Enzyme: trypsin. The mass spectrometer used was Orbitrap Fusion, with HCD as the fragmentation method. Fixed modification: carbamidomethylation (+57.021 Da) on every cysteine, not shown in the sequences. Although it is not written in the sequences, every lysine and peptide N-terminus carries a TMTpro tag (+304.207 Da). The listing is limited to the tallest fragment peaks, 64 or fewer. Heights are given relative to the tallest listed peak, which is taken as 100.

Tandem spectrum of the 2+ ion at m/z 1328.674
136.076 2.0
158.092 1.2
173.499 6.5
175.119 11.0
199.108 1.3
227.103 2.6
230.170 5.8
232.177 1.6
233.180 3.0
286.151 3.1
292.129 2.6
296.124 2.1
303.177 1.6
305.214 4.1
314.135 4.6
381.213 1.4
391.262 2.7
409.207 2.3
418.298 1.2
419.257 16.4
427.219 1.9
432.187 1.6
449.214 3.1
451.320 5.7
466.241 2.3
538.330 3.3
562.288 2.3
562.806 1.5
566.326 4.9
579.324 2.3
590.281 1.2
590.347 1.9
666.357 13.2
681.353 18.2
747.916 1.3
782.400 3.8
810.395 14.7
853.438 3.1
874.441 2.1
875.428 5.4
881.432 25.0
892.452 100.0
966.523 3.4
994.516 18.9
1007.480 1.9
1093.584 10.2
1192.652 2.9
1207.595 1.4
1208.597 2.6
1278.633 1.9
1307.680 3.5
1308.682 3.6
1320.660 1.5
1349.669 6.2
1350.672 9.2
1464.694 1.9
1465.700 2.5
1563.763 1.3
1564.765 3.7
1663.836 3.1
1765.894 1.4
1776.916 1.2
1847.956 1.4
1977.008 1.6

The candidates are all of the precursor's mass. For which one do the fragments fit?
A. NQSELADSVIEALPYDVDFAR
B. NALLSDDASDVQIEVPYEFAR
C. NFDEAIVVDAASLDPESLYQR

C, i.e. NFDEAIVVDAASLDPESLYQR. Ion matches (b and y): 2 for A, 2 for B and 21 for C.

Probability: 0.99
Interpreted peaks: y7+ (892.452), b5+ (881.432), b6+ (994.516), b3+ (681.353), b1+ (419.257), b4+ (810.395), y5+ (666.357), y1+ (175.119), b7+ (1093.584), y12+ 13C (1350.672), y12+ (1349.669), y7-NH3+ (875.428), b2+ (566.326), internal PES (314.135), whole tag (305.214), a4+ (782.400), b9+ 13C (1308.682), b9+ (1307.680), a6+ (966.523), a2+ (538.330), a5+ (853.438), y2-NH3+ (286.151), y3-NH3+ (449.214), b8+ (1192.652), a1+ (391.262), internal PE (227.103), internal YQ (292.129), y13+ 13C (1465.700), y4+ (579.324), y3+ (466.241), internal PES-H2O (296.124), y7-H2O+ (874.441), Y immonium (136.076), internal PESL (427.219), y13+ (1464.694), y8+ (1007.480), y11+ (1278.633), y2+ (303.177), y10+ (1207.595), internal PE-CO (199.108), y14+ (1563.763), internal PESLY (590.281), y1-NH3+ (158.092)